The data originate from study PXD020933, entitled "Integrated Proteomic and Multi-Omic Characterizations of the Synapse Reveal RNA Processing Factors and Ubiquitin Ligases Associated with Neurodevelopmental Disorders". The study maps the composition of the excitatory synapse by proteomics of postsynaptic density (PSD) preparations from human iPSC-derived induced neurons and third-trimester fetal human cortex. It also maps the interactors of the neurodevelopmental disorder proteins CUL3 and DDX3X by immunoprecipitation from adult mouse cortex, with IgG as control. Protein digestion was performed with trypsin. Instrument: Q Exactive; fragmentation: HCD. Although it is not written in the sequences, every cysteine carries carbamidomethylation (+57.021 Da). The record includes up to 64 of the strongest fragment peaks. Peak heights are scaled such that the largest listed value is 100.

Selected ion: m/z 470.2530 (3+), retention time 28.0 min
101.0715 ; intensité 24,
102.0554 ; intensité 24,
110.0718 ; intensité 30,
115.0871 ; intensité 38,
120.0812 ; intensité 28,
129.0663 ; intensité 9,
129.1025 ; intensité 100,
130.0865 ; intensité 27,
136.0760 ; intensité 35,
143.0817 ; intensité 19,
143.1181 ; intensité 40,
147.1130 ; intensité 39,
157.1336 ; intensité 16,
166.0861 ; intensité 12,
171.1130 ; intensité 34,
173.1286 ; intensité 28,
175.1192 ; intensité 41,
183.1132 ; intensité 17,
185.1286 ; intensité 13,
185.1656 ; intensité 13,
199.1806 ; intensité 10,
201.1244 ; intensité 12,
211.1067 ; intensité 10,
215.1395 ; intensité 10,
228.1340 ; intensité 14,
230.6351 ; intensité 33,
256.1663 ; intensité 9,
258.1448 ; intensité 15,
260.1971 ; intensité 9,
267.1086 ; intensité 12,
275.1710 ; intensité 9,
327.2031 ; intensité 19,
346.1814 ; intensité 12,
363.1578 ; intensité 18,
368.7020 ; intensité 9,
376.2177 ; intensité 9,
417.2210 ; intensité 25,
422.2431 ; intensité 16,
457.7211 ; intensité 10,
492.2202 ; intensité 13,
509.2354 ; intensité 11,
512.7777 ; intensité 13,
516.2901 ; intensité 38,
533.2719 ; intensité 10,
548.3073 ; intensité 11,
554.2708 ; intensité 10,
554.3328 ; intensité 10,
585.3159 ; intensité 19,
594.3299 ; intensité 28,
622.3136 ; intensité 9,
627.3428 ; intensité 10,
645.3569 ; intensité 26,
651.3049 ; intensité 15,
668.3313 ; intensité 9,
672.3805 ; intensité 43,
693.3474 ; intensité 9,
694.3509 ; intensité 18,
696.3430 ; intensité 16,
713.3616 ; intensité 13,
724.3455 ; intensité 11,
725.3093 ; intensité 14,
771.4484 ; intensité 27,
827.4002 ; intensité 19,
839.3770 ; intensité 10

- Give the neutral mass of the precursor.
  1407.737 Da [(m/z − 1.00728) × 3].

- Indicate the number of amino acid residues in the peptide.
  Number of residues: 13.

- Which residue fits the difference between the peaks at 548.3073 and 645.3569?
  For a gap of 97.0496, the match is proline (P), with residue mass 97.0528.

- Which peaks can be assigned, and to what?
  y(1) +K	147.1130
y(2) +Q	275.1710
y(3) +T	376.2177
y(5) +TA	548.3073
y(6) +P	645.3569
y(9)++ +HEL	512.7777
b(2) +AA	143.0817
b(3) +I	256.1663
b(6) +EHE	651.3049
y(1)-H2O	129.1025
y(1)-NH3	130.0865
y(2)-NH3	258.1448
y(6)-H2O	627.3428
a(2)	115.0871
IEHE internal	509.2354
Q immonium	101.0715
E immonium	102.0554
H immonium	110.0718

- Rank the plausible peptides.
  AAIEHELPTATQK
How sure: 99%
Other contenders: none

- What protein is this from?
  Protein phosphatase 1 regulatory subunit 21 (PPP1R21, Q6ZMI0, Homo sapiens), residues 449 to 461.

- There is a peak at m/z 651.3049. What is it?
  m/z 651.3049 corresponds to b(6), i.e. the first 6 residues (AAIEHE), charge 1+.

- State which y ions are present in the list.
  y1, y2, y3, y5, y6 and y9.